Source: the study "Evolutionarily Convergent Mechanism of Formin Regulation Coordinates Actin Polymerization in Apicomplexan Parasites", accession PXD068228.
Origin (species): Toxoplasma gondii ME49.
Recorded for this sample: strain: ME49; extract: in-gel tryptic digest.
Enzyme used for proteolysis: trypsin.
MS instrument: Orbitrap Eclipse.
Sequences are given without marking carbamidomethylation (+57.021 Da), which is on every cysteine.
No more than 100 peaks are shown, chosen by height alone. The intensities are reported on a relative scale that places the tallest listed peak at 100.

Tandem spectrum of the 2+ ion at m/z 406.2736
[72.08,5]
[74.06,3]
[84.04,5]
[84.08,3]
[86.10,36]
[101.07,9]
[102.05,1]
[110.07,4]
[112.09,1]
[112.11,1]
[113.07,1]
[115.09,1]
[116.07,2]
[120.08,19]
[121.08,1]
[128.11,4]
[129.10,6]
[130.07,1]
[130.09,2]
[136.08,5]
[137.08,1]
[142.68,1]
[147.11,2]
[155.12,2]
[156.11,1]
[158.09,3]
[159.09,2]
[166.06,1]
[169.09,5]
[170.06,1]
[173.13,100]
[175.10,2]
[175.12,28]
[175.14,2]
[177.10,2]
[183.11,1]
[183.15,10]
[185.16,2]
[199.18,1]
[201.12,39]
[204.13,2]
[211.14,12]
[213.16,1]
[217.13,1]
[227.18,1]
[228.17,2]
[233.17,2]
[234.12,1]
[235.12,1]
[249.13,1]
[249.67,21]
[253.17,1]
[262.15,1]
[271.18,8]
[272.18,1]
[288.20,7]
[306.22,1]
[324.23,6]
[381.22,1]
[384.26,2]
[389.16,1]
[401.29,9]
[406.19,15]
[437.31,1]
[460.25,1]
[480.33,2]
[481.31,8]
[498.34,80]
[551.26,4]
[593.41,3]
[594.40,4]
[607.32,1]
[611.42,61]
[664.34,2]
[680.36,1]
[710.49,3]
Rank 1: TVLPILR
Certainty: 0.98
Elemental formula: C38H70N10O9
Theoretical neutral mass: 810.5327 Da
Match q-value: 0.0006
From protein: Chitobiosyldiphosphodolichol beta-mannosyltransferase (TGME49_230590, S8GB19)
Protein positions: 917-923
Observed mass: 810.533 Da
Stretches of unproven order: none
Peak annotations:
| m/z | ion |
|---|---|
| 72.08 | imm(V) |
| 74.06 | a1 |
| 86.10 | imm(L/I) |
| 112.09 | imm(R-NH3) |
| 158.09 | y1-NH3 |
| 173.13 | a2 |
| 175.12 | y1 |
| 183.11 | b2-H2O |
| 183.15 | int. LP-CO |
| 185.16 | int. VL-CO |
| 199.18 | int. IL-CO |
| 201.12 | b2 |
| 211.14 | int. LP |
| 213.16 | int. VL |
| 227.18 | int. IL |
| 249.67 | y4²⁺ |
| 271.18 | y2-NH3 |
| 272.18 | y2-NH3 M+1 |
| 288.20 | y2 |
| 306.22 | y5²⁺ |
| 324.23 | int. LPI |
| 384.26 | y3-NH3 |
| 401.29 | y3 |
| 437.31 | int. LPIL |
| 480.33 | y4-H2O |
| 481.31 | y4-NH3 |
| 498.34 | y4 |
| 594.40 | y5-NH3 |
| 611.42 | y5 |
| 710.49 | y6 |